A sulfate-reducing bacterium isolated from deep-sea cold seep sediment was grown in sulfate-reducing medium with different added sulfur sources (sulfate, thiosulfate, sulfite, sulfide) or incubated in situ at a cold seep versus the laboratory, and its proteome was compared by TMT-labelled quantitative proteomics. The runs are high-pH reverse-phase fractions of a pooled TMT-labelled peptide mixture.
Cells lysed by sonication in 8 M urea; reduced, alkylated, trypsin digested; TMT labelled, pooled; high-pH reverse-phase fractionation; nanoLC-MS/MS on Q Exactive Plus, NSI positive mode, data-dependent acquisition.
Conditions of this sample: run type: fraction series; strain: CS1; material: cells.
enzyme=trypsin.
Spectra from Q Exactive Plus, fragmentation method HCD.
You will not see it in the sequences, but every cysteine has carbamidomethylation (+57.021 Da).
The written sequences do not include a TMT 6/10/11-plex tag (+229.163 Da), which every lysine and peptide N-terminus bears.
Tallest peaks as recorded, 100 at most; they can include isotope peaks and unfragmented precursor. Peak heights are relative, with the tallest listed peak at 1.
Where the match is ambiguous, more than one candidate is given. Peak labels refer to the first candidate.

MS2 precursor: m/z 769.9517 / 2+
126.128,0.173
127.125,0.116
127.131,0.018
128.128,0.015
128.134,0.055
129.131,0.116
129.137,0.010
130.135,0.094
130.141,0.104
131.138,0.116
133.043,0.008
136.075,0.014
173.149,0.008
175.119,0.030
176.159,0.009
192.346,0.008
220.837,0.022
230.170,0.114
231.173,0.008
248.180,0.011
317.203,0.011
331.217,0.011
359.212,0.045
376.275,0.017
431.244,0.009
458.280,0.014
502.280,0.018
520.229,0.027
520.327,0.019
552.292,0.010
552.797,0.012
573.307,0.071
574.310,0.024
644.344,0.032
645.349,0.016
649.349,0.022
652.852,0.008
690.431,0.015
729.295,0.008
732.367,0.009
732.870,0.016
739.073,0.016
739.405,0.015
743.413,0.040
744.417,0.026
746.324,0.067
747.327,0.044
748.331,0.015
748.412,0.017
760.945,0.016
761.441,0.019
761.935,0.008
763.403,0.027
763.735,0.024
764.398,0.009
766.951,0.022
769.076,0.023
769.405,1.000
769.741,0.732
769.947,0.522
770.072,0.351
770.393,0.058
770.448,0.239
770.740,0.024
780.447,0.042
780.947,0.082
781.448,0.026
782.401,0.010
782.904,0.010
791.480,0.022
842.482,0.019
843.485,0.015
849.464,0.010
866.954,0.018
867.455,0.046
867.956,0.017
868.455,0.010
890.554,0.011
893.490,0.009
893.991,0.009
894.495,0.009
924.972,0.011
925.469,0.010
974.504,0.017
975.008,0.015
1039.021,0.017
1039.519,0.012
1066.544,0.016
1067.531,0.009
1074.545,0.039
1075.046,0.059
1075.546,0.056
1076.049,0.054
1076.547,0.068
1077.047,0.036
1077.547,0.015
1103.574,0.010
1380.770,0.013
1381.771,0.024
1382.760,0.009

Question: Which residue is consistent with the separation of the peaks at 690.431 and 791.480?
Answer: Gap of 101.049 observed, consistent with residue mass 101.048 for threonine (T).

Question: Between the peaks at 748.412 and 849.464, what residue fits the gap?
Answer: The distance between the peaks is 101.052, which fits the residue mass of threonine (T), 101.048.

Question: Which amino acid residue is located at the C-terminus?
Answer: Lysine [K].

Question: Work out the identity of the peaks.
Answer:
  376.275 y1 +K
  520.327 y3 +GS
  690.431 y5 +GL
  791.480 y6 +T
  890.554 y7 +V
  317.203 b1 +S
  431.244 b2 +N
  502.280 b3 +A
  649.349 b4 +F
  748.412 b5 +V
  849.464 b6 +T
  760.945 prec-H2O 2+
  761.441 prec-NH3 2+
  769.947 prec 2+
  230.170 cleaved tag
  126.128 reporter
  127.125 reporter
  127.131 reporter
  128.128 reporter
  128.134 reporter
  129.131 reporter
  129.137 reporter
  130.135 reporter
  130.141 reporter
  131.138 reporter
  231.173 cleaved tag 13C
  770.448 prec 2+ 13C

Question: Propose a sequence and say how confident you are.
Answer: SNAFVTGLGSK (99%)
Likely co-fragmented peptide: EVDAVVCSLKPECGAGR [z=3] - y1 175.119, b2 458.280, y5 520.229, b3 573.307, b4 644.344, b5 743.413, y7 746.324, b6 842.482, y8 1103.574